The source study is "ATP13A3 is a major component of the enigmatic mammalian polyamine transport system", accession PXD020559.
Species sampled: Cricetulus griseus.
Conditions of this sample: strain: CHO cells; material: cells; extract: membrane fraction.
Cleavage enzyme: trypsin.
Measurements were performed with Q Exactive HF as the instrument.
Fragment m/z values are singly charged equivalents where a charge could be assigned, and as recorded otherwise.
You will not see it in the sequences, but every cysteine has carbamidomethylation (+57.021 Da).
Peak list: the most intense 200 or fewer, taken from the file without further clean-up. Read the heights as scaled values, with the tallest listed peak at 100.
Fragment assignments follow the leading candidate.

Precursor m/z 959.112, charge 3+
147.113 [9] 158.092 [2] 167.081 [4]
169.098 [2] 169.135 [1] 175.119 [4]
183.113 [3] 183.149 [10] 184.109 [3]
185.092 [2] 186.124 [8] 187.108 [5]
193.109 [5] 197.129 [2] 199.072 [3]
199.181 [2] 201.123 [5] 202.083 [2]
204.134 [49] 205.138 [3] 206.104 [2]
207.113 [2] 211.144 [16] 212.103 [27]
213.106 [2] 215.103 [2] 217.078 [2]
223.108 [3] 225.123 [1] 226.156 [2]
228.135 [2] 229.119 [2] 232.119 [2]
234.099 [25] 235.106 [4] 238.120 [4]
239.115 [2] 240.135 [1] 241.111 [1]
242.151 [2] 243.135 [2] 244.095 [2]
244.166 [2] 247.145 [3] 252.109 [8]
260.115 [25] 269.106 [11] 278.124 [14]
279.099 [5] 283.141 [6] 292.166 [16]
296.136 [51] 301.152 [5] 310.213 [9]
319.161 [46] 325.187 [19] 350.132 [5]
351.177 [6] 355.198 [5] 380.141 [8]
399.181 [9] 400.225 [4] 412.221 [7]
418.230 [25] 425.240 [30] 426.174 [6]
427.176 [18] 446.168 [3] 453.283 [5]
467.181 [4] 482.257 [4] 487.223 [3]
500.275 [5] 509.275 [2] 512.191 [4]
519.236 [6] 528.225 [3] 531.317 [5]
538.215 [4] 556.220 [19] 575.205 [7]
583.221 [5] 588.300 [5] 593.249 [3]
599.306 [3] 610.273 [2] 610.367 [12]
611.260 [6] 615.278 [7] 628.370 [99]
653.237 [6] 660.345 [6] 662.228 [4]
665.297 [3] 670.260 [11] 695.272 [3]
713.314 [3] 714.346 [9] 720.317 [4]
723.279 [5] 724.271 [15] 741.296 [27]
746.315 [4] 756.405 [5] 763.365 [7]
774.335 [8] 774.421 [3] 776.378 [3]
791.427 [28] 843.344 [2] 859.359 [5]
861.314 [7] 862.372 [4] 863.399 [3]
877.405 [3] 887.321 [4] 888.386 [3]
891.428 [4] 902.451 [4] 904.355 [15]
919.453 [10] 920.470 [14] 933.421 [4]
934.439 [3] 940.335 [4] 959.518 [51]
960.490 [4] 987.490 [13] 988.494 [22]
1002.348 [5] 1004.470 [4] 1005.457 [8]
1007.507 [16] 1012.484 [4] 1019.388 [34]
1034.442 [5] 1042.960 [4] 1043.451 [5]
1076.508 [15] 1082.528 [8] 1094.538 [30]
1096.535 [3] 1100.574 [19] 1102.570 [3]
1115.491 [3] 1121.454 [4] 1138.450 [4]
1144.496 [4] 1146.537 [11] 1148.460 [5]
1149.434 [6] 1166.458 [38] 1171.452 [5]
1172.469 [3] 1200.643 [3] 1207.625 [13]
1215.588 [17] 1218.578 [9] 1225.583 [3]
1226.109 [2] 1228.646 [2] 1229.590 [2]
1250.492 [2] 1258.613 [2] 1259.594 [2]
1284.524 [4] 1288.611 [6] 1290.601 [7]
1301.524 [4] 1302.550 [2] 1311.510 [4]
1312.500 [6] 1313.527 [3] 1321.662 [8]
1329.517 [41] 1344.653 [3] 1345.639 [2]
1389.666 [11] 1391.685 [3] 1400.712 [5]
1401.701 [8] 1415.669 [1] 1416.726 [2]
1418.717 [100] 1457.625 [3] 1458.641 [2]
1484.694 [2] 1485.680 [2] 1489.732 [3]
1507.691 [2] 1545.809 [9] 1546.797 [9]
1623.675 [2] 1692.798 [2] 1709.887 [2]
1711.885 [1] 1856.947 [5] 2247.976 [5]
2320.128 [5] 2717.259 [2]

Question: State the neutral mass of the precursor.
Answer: Using (m/z − 1.00728) × 3, the mass is 2874.314 Da.

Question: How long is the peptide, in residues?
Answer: Its length is 25 residues.

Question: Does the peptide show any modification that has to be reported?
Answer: Nope.

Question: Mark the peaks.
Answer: 147.113 is y1, 183.113 is internal LS-H2O, 183.149 is internal PL-CO, 184.109 is internal PN-CO, 186.124 is y2-H2O, 187.108 is y2-NH3, 201.123 is internal LS, 204.134 is y2, 205.138 is y2 13C, 207.113 is internal AY-CO, 211.144 is internal PL, 212.103 is internal PN, 213.106 is internal PN 13C, 215.103 is internal VD, 226.156 is internal KP, 228.135 is internal NL, 235.106 is internal AY, 239.115 is internal TH, 241.111 is internal HM-CO, 244.095 is internal EN, 269.106 is internal HM, 278.124 is b3-H2O, 279.099 is internal YD, 292.166 is internal YK, 296.136 is b3, 301.152 is y3-H2O, 310.213 is internal PLV, 319.161 is y3, 325.187 is internal PNL, 350.132 is internal AYD, 399.181 is a4, 400.225 is y4-H2O, 412.221 is internal PNLS, 418.230 is y4, 425.240 is internal PLVD, 427.176 is b4, 446.168 is internal MENA, 453.283 is internal KPNL, 467.181 is internal SSEY, 512.191 is internal HMEN, 528.225 is a5, 531.317 is y5, 538.215 is b5-H2O, 556.220 is b5, 628.370 is y6, 653.237 is b6-NH3, 670.260 is b6, 723.279 is b7-H2O, 724.271 is b7-NH3, 741.296 is b7, 791.427 is y7, 904.355 is b8, 920.470 is y8, 1007.507 is y9, 1019.388 is b9, 1034.442 is b18-NH3++, 1042.960 is b18++, 1094.538 is y10, 1115.491 is b19-H2O++, 1148.460 is b10-H2O, 1149.434 is b10-NH3, 1166.458 is b10, 1207.625 is y11, 1290.601 is y22++, 1301.524 is a11, 1311.510 is b11-H2O, 1312.500 is b11-NH3, 1321.662 is y12, 1329.517 is b11, 1400.712 is y13-H2O, 1401.701 is y13-NH3, 1418.717 is y13, 1457.625 is b12, 1709.887 is y15, 1856.947 is y16, 2247.976 is b19, 2320.128 is y20, 2717.259 is y23

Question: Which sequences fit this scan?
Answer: GTHMENAYDFYKPNLSSEYPLVDGK
Est. probability: 99%
Other contenders: nothing close